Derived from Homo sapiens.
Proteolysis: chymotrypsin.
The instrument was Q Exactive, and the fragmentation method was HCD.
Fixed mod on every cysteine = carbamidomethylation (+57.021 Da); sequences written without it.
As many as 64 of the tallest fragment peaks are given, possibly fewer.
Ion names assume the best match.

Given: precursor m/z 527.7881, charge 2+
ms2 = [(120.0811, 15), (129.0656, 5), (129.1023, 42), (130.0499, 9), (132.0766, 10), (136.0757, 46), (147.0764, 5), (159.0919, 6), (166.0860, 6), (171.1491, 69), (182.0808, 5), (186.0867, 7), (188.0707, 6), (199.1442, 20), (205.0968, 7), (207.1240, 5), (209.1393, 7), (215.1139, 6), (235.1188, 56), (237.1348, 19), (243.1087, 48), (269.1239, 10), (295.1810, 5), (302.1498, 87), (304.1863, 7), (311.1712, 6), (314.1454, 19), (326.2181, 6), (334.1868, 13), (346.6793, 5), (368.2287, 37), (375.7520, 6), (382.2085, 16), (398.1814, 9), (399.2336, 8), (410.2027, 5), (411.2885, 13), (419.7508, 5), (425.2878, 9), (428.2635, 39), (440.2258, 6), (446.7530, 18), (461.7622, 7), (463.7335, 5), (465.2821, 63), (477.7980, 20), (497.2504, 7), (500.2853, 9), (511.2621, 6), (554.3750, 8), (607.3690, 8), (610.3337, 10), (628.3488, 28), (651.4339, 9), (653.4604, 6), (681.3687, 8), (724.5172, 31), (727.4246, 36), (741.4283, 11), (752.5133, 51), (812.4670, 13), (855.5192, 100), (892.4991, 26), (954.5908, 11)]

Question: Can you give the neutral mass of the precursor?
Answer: 1053.562 Da; that is (m/z − 1.00728) times 2.

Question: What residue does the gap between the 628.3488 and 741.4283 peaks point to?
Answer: Subtraction gives 113.0795, which matches the residue mass of leucine or isoleucine (L/I) (113.0841).

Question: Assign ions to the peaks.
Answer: 368.2287 y3; 465.2821 y4; 628.3488 y5; 741.4283 y6; 812.4670 y7; 243.1087 b3; 314.1454 b4; 410.2027 b5-NH3; 215.1139 a3; 334.1868 int(PHV); 398.1814 int(YPH); 497.2504 int(YPHV); 136.0757 Y immonium

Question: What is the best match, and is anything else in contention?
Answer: GGQALYPHVL, near certain
Probable second peptide in the scan: VVKVRGLPW (2+, m/z 527.33): 199.1442 b2; 205.0968 y1; 302.1498 y2; 727.4246 y6; 752.5133 b7; 855.5192 y7; 954.5908 y8